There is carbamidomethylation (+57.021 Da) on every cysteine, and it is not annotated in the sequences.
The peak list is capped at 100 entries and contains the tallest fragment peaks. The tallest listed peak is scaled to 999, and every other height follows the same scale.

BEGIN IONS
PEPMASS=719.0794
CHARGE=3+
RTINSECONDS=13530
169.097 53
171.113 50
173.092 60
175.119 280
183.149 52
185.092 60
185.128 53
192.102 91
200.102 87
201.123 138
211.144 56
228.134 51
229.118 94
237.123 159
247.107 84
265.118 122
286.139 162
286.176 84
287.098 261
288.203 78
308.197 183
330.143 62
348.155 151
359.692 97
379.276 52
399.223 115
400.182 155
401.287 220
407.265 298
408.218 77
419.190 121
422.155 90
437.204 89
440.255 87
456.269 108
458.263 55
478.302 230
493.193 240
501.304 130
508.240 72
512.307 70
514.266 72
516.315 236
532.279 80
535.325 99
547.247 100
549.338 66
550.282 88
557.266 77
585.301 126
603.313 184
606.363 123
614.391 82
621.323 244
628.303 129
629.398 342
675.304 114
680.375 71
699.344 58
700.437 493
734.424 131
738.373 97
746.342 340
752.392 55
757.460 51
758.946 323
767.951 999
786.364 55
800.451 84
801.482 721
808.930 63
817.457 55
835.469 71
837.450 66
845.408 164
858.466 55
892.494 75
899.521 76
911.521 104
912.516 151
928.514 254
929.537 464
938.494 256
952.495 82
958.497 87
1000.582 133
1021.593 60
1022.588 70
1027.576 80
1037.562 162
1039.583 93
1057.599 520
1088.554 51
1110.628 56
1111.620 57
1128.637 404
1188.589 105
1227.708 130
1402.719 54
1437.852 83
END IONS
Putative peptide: YTTALAPPLVAGAQTALDLIR
Estimated probability: 99%
Modifications: none
Monoisotopic mass: 2154.2049 Da
Precursor mass error: +5.3 ppm
Cleavages seen: 17 of 20
Precursor neutral mass: 2154.216 Da
Annotated peaks:
- y15²⁺, 767.951
- y7, 801.482
- y10, 1057.599
- y6, 700.437
- y8, 929.537
- y11, 1128.637
- y5, 629.398
- y15-H2O²⁺, 758.946
- internal-PPLV, 407.265
- y1, 175.119
- b9, 928.514
- b6, 621.323
- y4, 516.315
- internal-PPLVA, 478.302
- y3, 401.287
- b6-H2O, 603.313
- internal-PPL, 308.197
- a2, 237.123
- b3-H2O, 348.155
- y8-NH3, 912.516
- internal-LD-CO, 201.123
- y9, 1000.582
- y12, 1227.708
- b2, 265.118
- b4-H2O, 419.190
- y8-H2O²⁺, 456.269
- internal-PPLVAG, 535.325
- internal-LD, 229.118
- y10-H2O, 1039.583
- b4, 437.204
- b5, 550.282
- internal-AQ, 200.102
- internal-TAL, 286.176
- b2-H2O, 247.107
- y14, 1437.852
- b10, 1027.576
- b5-H2O, 532.279
- y2, 288.203
- internal-TA, 173.092
- y11-NH3, 1111.620
- y11-H2O, 1110.628
- internal-PL, 211.144
- internal-AP, 169.097
- internal-AL, 185.128
- internal-PL-CO, 183.149
- internal-VAG, 228.134
- internal-VA, 171.113

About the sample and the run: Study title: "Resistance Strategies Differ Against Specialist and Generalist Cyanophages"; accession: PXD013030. Protease used: trypsin. Instrument: Q Exactive (fragmentation by HCD).